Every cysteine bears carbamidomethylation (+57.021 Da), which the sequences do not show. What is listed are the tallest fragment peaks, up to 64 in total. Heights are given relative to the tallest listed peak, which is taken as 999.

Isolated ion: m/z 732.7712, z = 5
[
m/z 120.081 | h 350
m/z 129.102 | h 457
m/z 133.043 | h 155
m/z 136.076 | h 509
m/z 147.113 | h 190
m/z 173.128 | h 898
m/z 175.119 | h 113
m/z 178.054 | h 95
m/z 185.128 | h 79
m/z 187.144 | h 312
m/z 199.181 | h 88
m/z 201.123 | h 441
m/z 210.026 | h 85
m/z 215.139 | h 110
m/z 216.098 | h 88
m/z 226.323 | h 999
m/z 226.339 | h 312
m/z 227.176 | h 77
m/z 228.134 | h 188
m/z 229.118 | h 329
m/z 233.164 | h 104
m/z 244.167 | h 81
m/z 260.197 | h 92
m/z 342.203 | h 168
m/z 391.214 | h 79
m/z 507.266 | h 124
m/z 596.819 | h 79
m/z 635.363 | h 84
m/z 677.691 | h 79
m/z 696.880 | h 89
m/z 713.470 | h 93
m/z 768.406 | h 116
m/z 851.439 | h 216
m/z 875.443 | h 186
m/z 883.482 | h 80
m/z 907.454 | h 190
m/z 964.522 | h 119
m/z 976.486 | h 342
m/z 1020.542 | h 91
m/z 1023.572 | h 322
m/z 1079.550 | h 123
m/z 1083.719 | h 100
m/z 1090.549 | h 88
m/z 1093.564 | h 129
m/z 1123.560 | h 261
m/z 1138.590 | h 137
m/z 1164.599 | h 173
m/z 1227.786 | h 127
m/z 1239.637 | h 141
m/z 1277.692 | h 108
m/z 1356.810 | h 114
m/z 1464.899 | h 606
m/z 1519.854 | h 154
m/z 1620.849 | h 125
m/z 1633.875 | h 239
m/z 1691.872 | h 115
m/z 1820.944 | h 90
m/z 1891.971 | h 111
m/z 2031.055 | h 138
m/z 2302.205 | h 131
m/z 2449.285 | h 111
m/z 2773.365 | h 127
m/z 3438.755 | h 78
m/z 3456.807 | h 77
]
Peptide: TLKNGTTTACYFGTIHTDSSLILAEITDKFGQR
Probability: 90%
Next best: n/a
Modifications: only the fixed ones; Chemical formula: C160H255N43O53S; Intensity explained: 24%; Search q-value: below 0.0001; Protein match: Guanine deaminase (Gda, Q9WTT6); Stretches of unproven order: T1-L2, K3-Y11, G13-I15, H16-I22, T27-D28, F30-Q32
Labelled peaks:
[
m/z 120.081 | h 350 | label immonium F
m/z 129.102 | h 457 | label ?
m/z 133.043 | h 155 | label immonium C(cam)
m/z 136.076 | h 509 | label immonium Y
m/z 147.113 | h 190 | label ?
m/z 173.128 | h 898 | label ?
m/z 175.119 | h 113 | label y1
m/z 178.054 | h 95 | label ?
m/z 185.128 | h 79 | label ?
m/z 187.144 | h 312 | label a2
m/z 199.181 | h 88 | label ?
m/z 201.123 | h 441 | label ?
m/z 210.026 | h 85 | label ?
m/z 215.139 | h 110 | label b2
m/z 216.098 | h 88 | label ?
m/z 226.323 | h 999 | label ?
m/z 226.339 | h 312 | label ?
m/z 227.176 | h 77 | label ?
m/z 228.134 | h 188 | label ?
m/z 229.118 | h 329 | label ?
m/z 233.164 | h 104 | label ?
m/z 244.167 | h 81 | label ?
m/z 260.197 | h 92 | label ?
m/z 342.203 | h 168 | label ?
m/z 391.214 | h 79 | label ?
m/z 507.266 | h 124 | label y4
m/z 596.819 | h 79 | label ?
m/z 635.363 | h 84 | label y5
m/z 677.691 | h 79 | label y18^3
m/z 696.880 | h 89 | label ?
m/z 713.470 | h 93 | label ?
m/z 768.406 | h 116 | label ?
m/z 851.439 | h 216 | label y7
m/z 875.443 | h 186 | label ?
m/z 883.482 | h 80 | label ?
m/z 907.454 | h 190 | label ?
m/z 964.522 | h 119 | label y8
m/z 976.486 | h 342 | label ?
m/z 1020.542 | h 91 | label ?
m/z 1023.572 | h 322 | label ?
m/z 1079.550 | h 123 | label ?
m/z 1083.719 | h 100 | label ?
m/z 1090.549 | h 88 | label ?
m/z 1093.564 | h 129 | label y9
m/z 1123.560 | h 261 | label ?
m/z 1138.590 | h 137 | label ?
m/z 1164.599 | h 173 | label y10
m/z 1227.786 | h 127 | label ?
m/z 1239.637 | h 141 | label ?
m/z 1277.692 | h 108 | label y11
m/z 1356.810 | h 114 | label ?
m/z 1464.899 | h 606 | label ?
m/z 1519.854 | h 154 | label ?
m/z 1620.849 | h 125 | label ?
m/z 1633.875 | h 239 | label ?
m/z 1691.872 | h 115 | label ?
m/z 1820.944 | h 90 | label ?
m/z 1891.971 | h 111 | label ?
m/z 2031.055 | h 138 | label y18
m/z 2302.205 | h 131 | label y21
m/z 2449.285 | h 111 | label y22
m/z 2773.365 | h 127 | label ?
m/z 3438.755 | h 78 | label ?
m/z 3456.807 | h 77 | label ?
]

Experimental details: Derived from Rattus norvegicus. Recorded for this sample: strain: Brown Norway; material: visual cortex; treatment: orchiectomy. enzyme=trypsin. Data were collected on Orbitrap Exploris 480.